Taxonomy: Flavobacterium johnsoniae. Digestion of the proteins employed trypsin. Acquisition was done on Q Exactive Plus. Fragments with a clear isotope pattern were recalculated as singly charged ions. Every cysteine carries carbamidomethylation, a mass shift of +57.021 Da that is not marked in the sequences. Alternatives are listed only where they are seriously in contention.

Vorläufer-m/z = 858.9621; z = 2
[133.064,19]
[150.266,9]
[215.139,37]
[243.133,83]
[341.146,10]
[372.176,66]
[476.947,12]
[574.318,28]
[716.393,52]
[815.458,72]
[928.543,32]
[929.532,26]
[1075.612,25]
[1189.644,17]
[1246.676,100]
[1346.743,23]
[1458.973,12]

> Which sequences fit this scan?
IEEVGNFLVAANEALK
Match probability: 99%

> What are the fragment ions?
215.139 is a2; 243.133 is b2; 372.176 is b3; 574.318 is y5; 716.393 is y7; 815.458 is y8; 928.543 is y9; 1075.612 is y10; 1189.644 is y11; 1246.676 is y12

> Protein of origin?
Multifunctional fusion protein (secDF, Q5I6C2), residues 244 to 259 (not unique: other genes encoding it, 1).

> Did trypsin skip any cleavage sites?
None were missed.